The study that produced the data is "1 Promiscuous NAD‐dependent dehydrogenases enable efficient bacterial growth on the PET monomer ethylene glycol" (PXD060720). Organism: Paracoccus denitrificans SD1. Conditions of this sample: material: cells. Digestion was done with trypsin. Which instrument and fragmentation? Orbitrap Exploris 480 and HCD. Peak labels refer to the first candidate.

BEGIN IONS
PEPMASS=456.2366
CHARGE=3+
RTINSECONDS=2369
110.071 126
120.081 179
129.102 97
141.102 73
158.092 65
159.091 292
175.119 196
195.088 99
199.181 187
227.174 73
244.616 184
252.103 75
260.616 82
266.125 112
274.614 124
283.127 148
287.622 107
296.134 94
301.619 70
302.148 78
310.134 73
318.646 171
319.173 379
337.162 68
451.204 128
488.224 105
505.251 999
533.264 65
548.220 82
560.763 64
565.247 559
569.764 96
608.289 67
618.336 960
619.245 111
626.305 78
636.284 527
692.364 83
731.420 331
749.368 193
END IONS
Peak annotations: immonium H (110.071), y1-17 (158.092), immonium W (159.091), y1 (175.119), b2 (195.088), internal-LL-28 (199.181), internal-LL (227.174), y4-17^2 (244.616), b3 (266.125), b6-17^2 (274.614), b6^2 (283.127), y3-17 (302.148), b7-17^2 (310.134), b7^2 (318.646), y3 (319.173), b4 (337.162), b5 (451.204), y4-17 (488.224), y4 (505.251), b6-17 (548.220), b6 (565.247), a7 (608.289), y5 (618.336), b7 (636.284), y6 (731.420), b8 (749.368)
Shortlist:
1. GHAANNALLWGSR - 99%
Modifications: none | Molecular formula: C59H91N21O17 | Theoretical neutral mass: 1365.6902 Da | Precursor mass error: -1.6 ppm | Organism: Paracoccus denitrificans | Order not fixed by the main ion series: G1-H2, G11-S12